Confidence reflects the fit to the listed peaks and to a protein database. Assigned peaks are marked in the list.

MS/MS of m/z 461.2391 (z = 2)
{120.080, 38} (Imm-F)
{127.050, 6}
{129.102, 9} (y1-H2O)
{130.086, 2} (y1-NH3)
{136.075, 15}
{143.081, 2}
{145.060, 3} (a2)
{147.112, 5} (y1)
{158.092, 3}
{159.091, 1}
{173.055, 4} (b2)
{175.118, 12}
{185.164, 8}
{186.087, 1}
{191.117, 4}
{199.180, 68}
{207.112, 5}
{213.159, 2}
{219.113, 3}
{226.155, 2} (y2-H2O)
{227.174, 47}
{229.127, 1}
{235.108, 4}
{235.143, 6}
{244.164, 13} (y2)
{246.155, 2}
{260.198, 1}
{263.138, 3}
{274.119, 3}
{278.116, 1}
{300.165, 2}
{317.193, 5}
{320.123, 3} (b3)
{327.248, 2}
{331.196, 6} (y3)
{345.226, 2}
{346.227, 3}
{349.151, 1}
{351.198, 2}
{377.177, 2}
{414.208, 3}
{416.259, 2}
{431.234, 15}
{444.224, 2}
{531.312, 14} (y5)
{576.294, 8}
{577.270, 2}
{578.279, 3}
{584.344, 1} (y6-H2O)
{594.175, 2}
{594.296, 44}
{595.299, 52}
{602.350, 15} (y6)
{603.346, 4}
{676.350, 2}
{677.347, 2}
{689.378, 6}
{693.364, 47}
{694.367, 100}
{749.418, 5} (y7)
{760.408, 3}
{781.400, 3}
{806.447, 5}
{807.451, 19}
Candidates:
- GDFASLSPK	0.99
Elemental formula: C41H64N10O14; Monoisotopic mass: 920.4603 Da; Backbone bonds with an ion: 6 of 8; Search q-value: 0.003; Source protein: Phosphoenolpyruvate carboxykinase [GTP] (pck-1, O44906); Protein's organism: Caenorhabditis elegans; Neutral mass: 920.464 Da

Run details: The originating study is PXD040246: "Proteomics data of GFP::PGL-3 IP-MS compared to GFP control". Derived from Caenorhabditis elegans. Conditions of this sample: material: embryos; treatment: heat stress (26 °C); extract: GFP-Trap immunoprecipitation. Digestion of the proteins employed trypsin. The peptide ions were fragmented by HCD; the mass spectrometer was Orbitrap Exploris 480.